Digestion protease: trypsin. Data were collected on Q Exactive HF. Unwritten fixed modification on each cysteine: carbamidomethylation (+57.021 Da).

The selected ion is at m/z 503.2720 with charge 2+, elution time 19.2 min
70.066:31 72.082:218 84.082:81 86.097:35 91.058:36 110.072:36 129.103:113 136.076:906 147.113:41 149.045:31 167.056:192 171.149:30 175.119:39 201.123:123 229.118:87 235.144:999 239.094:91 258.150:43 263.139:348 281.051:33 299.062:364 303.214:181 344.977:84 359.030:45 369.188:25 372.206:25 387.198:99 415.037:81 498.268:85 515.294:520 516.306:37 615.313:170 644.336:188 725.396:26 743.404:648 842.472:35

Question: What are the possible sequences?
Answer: YVVEPDRK
Confidence in the match: very strong

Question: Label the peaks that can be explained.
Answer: 147.11: y1 | 303.21: y2 | 515.29: y4 | 258.15: y4 2+ | 644.34: y5 | 743.40: y6 | 372.21: y6 2+ | 842.47: y7 | 263.14: b2 | 129.10: y1-H2O | 498.27: y4-NH3 | 725.40: y6-H2O | 235.14: a2 | 201.12: VE-CO internal | 229.12: VE internal | 369.19: PDR internal | 70.07: P immonium | 72.08: V immonium | 84.08: K-NH3 immonium | 136.08: Y immonium

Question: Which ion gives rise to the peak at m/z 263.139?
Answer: m/z 263.139 is identified as b2, representing the first 2 residues (YV), charge 1+.